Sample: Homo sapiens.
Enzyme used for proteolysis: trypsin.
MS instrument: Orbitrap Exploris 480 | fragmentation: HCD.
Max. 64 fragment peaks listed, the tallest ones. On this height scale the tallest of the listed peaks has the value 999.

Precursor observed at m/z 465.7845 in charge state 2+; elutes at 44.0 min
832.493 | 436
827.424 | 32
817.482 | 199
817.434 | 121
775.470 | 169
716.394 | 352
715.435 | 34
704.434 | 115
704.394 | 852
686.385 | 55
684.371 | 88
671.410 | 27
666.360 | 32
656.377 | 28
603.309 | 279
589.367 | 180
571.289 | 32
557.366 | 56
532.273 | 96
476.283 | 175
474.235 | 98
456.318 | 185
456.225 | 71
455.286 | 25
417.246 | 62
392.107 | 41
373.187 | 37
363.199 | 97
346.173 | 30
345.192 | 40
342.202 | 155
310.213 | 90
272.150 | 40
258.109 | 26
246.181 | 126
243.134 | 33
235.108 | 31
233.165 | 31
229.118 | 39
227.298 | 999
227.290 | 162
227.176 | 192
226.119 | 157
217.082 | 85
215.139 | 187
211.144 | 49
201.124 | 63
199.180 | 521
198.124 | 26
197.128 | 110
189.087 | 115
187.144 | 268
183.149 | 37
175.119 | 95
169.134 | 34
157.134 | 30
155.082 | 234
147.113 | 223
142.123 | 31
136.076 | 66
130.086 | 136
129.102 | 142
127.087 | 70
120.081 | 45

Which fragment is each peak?
- y1, 175.119
- a2, 199.180
- b2, 227.176
- b3, 342.202
- y3-H2O, 345.192
- y3-NH3, 346.173
- y3, 363.199
- b4, 455.286
- y4, 476.283
- y5, 589.367
- y6-H2O, 686.385
- y6, 704.394
- y7, 817.482

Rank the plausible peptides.
ILDIITSR
Confidence in the match: 0.99

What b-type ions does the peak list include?
b2, b3 and b4.

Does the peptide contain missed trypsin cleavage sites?
No missed cleavages.

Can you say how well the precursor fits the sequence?
From the calculated m/z, 465.7846, an error of -0.1 ppm follows.

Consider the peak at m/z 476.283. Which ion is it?
Assignment for m/z 476.283: y4, i.e. the last 4 residues (ITSR), charge 1+.